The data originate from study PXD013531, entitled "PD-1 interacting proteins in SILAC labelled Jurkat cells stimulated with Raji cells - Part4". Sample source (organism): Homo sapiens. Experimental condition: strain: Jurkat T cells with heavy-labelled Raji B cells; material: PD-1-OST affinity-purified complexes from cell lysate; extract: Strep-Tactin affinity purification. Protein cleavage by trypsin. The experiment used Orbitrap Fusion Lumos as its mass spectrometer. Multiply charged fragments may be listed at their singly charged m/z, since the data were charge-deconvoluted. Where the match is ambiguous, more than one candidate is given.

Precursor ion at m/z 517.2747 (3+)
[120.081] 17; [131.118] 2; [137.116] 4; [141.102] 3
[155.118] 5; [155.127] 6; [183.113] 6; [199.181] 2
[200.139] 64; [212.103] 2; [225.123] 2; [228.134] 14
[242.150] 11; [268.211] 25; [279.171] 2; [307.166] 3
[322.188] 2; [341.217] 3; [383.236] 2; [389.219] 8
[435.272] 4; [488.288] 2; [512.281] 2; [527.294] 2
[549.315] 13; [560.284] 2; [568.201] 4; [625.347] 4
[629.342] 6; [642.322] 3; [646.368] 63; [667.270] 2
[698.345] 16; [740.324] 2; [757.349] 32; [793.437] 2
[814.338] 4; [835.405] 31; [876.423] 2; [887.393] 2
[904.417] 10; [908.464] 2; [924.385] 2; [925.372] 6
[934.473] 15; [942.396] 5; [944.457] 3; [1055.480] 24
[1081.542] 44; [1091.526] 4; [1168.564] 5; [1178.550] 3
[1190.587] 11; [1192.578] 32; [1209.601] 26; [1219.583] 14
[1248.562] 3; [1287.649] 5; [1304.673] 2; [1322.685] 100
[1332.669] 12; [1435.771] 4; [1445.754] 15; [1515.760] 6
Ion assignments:
y1 155.127
y2 268.211
y3 383.236
y4 512.281
y6 698.345
y7 835.405
y8 934.473
y9 1081.542
y10 1209.601
y11 1322.685
y12 1435.771
b2 228.134
b3 341.217
y1-H2O 137.116
y10-NH3 1192.578
y11-H2O 1304.673
a2 200.139
internal IQ 242.150
internal IQF 389.219
internal IQFV 488.288
Imm-F 120.081
Top candidate: NIIQFVHGEEDLK[Label:13C(6)15N(2)]
Assignment confidence: confident, 99%
Other contenders: none
PTMs: a heavy SILAC label on K13; Chemical formula: C63[13C]6H108N16[15N]2O22; Calculated monoisotopic mass: 1548.8028 Da; Precursor mass error: -0.3 ppm; Cleavages seen: 11 of 12; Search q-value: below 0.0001; Organism: Homo sapiens; Observed mass: 1548.802 Da; Order not fixed by the main ion series: G8-E9